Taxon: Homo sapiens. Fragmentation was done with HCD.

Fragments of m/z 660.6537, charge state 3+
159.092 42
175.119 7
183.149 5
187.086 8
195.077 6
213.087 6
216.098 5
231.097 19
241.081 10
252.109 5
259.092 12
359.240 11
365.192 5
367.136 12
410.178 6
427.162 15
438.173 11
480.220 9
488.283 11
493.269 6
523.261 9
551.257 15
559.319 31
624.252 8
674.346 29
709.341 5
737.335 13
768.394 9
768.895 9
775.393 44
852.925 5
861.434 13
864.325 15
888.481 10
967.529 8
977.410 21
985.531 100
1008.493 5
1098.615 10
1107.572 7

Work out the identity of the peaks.
175.119: y1 +R; 359.240: y3 +LA; 488.283: y4 +E; 559.319: y5 +A; 674.346: y6 +D; 775.393: y7 +T; 888.481: y8 +L; 985.531: y9 +P; 493.269: y9²⁺; 1098.615: y10 +L; 768.394: y14²⁺; 861.434: y15²⁺ +W; 259.092: b2 +EE; 967.529: y9-H2O; 852.925: y15-NH3²⁺; 241.081: b2-H2O; 427.162: b3-H2O; 864.325: b7-H2O; 977.410: b8-H2O; 231.097: a2; 252.109: NH internal; 365.192: NHL internal; 367.136: DNH internal; 438.173: ADNH internal; 480.220: DNHL internal; 159.092: Imm-W; 768.895: y14²⁺ 13C

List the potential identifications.
EEWADNHLPLTDAELAR
Conf.: 99%

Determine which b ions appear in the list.
b2.

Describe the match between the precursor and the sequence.
That is an error of +0.4 ppm, since the calculated m/z is 660.6534.

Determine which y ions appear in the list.
y1, y3, y4, y5, y6, y7, y8, y9, y10, y14 and y15.

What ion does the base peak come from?
The peak at m/z 985.531 is assigned to y9, which represents the last 9 residues (PLTDAELAR), charge 1+.